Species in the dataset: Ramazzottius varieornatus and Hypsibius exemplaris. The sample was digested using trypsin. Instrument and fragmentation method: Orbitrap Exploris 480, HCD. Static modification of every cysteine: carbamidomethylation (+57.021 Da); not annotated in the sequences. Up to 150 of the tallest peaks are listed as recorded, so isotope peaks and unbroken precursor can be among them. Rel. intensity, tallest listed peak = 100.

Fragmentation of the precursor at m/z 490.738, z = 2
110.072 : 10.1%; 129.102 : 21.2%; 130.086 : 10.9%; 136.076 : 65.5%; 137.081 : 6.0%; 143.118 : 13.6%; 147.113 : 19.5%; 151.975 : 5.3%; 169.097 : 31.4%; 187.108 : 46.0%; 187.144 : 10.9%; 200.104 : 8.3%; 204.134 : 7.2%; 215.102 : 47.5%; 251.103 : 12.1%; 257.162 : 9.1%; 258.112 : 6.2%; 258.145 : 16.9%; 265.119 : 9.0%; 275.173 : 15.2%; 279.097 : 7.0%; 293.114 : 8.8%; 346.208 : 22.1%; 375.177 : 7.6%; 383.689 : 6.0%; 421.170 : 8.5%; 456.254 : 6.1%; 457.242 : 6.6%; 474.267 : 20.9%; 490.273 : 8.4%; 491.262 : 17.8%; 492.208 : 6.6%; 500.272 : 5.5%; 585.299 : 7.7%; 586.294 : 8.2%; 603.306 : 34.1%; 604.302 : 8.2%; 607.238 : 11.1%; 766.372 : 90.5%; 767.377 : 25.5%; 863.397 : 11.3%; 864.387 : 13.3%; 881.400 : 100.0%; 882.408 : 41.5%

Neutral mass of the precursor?
The neutral mass is 979.461 Da, from (m/z − 1.00728) × 2.

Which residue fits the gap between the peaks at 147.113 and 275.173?
The peaks are 128.060 apart, matching glutamine (Q) with residue mass 128.059.

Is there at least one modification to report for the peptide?
Modifications to report: none.

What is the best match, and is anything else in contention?
VDYEQAQK
Confidence: near certain, 99%

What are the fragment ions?
y1-H2O	129.102
y1-NH3	130.086
imm. Y	136.076
imm. Y iso1	137.081
y1	147.113
a2	187.108
internal QA	200.104
b2	215.102
internal DY-CO	251.103
y2-H2O	257.162
y2-NH3	258.145
internal YE-CO	265.119
y2	275.173
internal DY	279.097
internal YE	293.114
y3	346.208
y6-NH3(2+)	375.177
y6(2+)	383.689
internal YEQ	421.170
y4-H2O	456.254
y4-NH3	457.242
y4	474.267
internal YEQA	492.208
y5-H2O	585.299
y5	603.306
y6	766.372
y6 iso1	767.377
y7	881.400
y7 iso1	882.408

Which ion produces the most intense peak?
The peak at m/z 881.400 is the ion y7, which here means the last 7 residues (DYEQAQK), charge 1+.